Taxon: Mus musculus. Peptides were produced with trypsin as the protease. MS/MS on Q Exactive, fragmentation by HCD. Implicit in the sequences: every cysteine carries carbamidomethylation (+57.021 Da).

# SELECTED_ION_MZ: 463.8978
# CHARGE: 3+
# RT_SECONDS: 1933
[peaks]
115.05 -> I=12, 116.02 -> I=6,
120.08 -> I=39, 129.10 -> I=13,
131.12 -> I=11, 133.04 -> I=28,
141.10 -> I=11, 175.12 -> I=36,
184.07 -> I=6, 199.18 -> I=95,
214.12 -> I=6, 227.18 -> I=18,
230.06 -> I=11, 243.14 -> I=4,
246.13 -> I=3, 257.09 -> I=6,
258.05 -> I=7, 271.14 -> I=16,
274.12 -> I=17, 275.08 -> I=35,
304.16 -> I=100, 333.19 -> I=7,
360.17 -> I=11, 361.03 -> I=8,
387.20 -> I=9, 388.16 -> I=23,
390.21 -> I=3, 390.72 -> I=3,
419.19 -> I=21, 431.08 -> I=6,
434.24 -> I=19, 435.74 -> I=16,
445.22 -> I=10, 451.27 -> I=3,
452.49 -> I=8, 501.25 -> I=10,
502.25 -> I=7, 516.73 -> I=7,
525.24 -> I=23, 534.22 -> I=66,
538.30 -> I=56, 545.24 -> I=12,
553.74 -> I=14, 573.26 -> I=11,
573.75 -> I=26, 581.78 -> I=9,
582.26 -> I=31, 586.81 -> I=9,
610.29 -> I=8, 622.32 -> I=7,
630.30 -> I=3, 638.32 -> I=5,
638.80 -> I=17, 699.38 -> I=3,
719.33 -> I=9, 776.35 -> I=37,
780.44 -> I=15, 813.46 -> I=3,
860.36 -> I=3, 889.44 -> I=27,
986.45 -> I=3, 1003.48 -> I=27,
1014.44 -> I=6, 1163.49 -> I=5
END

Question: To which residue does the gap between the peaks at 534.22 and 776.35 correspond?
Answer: Spacing 242.13 -> lysine (K) with a diglycine remnant of ubiquitin, residue mass 242.14.

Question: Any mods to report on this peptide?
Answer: Yes. What should be reported: a diglycine remnant of ubiquitin on K6.

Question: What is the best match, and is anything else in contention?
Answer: IICNLK(+114.04)DDER (99%)

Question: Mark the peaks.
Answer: 175.12: y1, 304.16: y2, 419.19: y3, 534.22: y4, 776.35: y5, 889.44: y6, 445.22: y6++, 1003.48: y7, 502.25: y7++, 582.26: y8++, 638.80: y9++, 227.18: b2, 387.20: b3, 501.25: b4, 986.45: y7-NH3, 573.26: y8-H2O++, 573.75: y8-NH3++, 199.18: a2, 246.13: int(IC-CO), 274.12: int(IC), 275.08: int(CN), 388.16: int(ICN), 133.04: Imm-C(cam)

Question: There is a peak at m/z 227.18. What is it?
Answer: mz=227.18; ion=b2; description=the first 2 residues (II), charge 1+

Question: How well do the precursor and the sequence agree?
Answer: The calculated m/z is 463.8979, so the error is -0.2 ppm.

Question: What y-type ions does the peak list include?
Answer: y1, y2, y3, y4, y5, y6, y7, y8 and y9.

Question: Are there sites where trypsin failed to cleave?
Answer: Count: 0.